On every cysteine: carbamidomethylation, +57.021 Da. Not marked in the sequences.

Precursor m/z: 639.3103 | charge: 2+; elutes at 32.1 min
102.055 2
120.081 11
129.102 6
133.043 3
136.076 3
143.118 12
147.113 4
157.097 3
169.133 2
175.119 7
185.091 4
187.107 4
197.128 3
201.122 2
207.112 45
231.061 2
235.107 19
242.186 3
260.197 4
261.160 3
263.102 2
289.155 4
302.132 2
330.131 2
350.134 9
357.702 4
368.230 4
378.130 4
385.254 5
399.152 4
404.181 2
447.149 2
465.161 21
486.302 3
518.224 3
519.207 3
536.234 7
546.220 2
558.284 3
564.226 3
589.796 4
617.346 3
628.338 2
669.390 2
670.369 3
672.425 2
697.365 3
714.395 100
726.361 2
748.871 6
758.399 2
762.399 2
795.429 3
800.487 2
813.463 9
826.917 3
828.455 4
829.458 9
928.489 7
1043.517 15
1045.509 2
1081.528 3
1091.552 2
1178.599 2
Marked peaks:
ion	m/z
y1	175.119
y3	385.254
y4	486.302
y5	617.346
y6	714.395
y6^2+	357.702
y7	813.463
y8	928.489
y9	1043.517
b2	235.107
b3	350.134
b4	465.161
b5	564.226
y3-NH3	368.230
y6-NH3	697.365
b4-H2O	447.149
b5-H2O	546.220
a2	207.112
a5	536.234
internal VP-CO	169.133
internal VP	197.128
internal DD	231.061
internal FD	263.102
internal DDV	330.131
internal FDD	378.130
imm F	120.081
Top candidate: SFDDVPMTPLR
Conf.: 0.99
Molecular formula: C56H88N14O18S
Precursor error: -4.8 ppm
Backbone bonds with an ion: 8 of 10
Protein: BRCA2 and CDKN1A-interacting protein (BCCIP, Q9P287)
Organism: Homo sapiens
Order taken from the database: S1-F2, P9-L10

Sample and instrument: The sample was prepared from Homo sapiens. Sample details: run type: fraction series; strain: Hep3B; material: cells; health: hepatocellular carcinoma; method: Q Exactive, data-dependent LC-MS/MS; fraction: fraction 4. For these spectra the fragmentation method was HCD.